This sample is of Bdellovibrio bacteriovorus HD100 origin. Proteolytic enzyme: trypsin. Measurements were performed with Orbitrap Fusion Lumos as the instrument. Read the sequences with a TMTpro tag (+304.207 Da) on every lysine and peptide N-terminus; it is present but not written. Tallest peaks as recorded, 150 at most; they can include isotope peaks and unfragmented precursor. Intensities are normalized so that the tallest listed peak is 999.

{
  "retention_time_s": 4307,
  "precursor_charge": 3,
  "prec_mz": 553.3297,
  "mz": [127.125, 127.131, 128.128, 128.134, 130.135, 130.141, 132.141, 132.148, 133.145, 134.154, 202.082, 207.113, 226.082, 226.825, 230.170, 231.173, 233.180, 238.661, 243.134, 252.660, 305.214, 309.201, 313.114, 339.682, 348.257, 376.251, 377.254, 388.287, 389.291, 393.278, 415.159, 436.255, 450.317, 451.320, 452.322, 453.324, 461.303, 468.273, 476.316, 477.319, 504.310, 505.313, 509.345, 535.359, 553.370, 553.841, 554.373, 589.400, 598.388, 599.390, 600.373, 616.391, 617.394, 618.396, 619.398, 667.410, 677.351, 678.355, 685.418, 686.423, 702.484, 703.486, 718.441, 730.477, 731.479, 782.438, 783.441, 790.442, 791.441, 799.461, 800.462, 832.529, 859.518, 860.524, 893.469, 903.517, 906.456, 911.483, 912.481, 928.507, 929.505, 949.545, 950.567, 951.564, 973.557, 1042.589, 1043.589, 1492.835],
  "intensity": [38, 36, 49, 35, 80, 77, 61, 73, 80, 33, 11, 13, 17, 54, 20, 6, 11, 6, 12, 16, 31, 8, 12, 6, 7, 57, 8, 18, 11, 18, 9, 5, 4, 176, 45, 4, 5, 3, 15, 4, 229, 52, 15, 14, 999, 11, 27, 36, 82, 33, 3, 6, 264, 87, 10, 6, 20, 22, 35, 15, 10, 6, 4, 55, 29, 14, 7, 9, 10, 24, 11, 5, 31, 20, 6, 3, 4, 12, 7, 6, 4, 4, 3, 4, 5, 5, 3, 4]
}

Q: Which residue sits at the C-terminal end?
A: Residue: lysine (K).

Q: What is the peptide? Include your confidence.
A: AQLLENSFK
Probability correct: 0.99

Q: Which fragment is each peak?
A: 617.39 -> b3; 504.31 -> b2; 451.32 -> y1; 618.40 -> b3 isotope; 598.39 -> y2; 133.15 -> reporter ion; 130.14 -> reporter ion; 130.14 -> reporter ion; 132.15 -> reporter ion; 132.14 -> reporter ion; 376.25 -> b1; 730.48 -> b4; 505.31 -> b2 isotope; 128.13 -> reporter ion; 452.32 -> y1 isotope; 127.13 -> reporter ion; 589.40 -> a3; 127.13 -> reporter ion; 128.13 -> reporter ion; 685.42 -> y3; 134.15 -> reporter ion; 599.39 -> y2 isotope; 305.21 -> intact tag; 859.52 -> b5; 731.48 -> b4 isotope; 799.46 -> y4; 860.52 -> b5 isotope; 686.42 -> y3 isotope; 476.32 -> a2; 782.44 -> y4-NH3; 243.13 -> int LE; 911.48 -> y5-NH3; 202.08 -> int NS; 800.46 -> y4 isotope; 702.48 -> a4; 619.40 -> b3 2nd isotope; 377.25 -> b1 isotope; 783.44 -> y4-NH3 isotope; 912.48 -> y5-NH3 isotope; 348.26 -> a1; 703.49 -> a4 isotope; 667.41 -> y3-H2O; 928.51 -> y5; 1042.59 -> b7-H2O; 973.56 -> b6; 477.32 -> a2 isotope; 929.51 -> y5 isotope; 453.32 -> y1 2nd isotope; 600.37 -> b3-NH3; 1043.59 -> b7-H2O isotope

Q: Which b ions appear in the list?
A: b1, b2, b3, b4, b5 and b6.

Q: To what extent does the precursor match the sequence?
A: The error is -1.4 ppm, given a calculated m/z of 553.3305.

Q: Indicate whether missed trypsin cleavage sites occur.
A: It has none.

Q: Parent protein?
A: Survival protein SurA (surA, Q6MRQ7), residues 279 to 287.